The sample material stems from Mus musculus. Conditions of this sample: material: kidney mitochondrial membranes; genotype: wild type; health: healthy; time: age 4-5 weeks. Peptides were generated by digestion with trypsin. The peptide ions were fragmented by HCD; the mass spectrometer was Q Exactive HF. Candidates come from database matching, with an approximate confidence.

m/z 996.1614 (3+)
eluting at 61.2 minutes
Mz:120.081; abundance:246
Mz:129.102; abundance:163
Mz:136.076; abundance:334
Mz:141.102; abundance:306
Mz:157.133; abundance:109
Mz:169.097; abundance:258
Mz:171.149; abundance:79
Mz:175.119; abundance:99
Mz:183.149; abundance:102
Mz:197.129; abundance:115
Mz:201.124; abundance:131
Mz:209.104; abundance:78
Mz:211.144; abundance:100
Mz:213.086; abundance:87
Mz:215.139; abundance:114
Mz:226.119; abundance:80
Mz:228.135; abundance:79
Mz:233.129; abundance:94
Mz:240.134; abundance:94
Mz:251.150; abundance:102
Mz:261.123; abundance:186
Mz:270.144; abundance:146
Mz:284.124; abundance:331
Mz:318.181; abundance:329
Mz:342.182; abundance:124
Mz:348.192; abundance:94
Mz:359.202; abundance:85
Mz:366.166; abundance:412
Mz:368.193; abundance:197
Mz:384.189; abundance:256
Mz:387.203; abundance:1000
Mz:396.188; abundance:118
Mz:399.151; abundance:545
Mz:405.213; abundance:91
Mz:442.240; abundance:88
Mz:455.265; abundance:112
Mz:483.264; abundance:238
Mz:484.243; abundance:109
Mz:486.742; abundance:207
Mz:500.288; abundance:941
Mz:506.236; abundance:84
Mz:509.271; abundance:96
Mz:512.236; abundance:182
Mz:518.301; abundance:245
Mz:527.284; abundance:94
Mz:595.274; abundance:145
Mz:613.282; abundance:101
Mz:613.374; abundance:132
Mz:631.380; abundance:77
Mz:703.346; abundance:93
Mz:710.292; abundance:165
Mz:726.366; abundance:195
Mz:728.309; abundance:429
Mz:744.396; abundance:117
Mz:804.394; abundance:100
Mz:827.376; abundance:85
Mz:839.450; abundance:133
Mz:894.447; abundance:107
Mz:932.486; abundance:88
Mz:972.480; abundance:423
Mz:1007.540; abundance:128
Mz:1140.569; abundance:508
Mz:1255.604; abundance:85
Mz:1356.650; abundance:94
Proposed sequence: GSITSVQAIYVPADDLTDPAPATTFAHLD (probable, 90%)
PTMs: none
Theoretical neutral mass: 2985.4607 Da
Error: +0.5 ppm
Bond coverage: 8 of 28
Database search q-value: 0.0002
Protein: ATP synthase F(1) complex catalytic subunit beta, mitochondrial (Atp5f1b, P56480)
Residues: 352-380
Precursor neutral mass: 2985.462 Da
Peptide ends: one end was not made by the enzyme
Stretches of unproven order: G1-A8, I9-L16, P19-A20, P21-A22, T24-A26, H27-D29
Peak assignments: 399.151 = internal PADD | 1140.569 = y11 | 972.480 = y9 | 136.076 = imm Y | 284.124 = internal PAD | 384.189 = y3 | 120.081 = imm F | 486.742 = y9^2 | 512.236 = internal PADDL | 270.144 = internal PAT | 744.396 = b8 | 613.282 = internal PADDLT | 804.394 = y7 | 240.134 = b3-H2O | 527.284 = b6-H2O | 348.192 = internal AIY | 1356.650 = y13 | 703.346 = y6 | 1255.604 = y12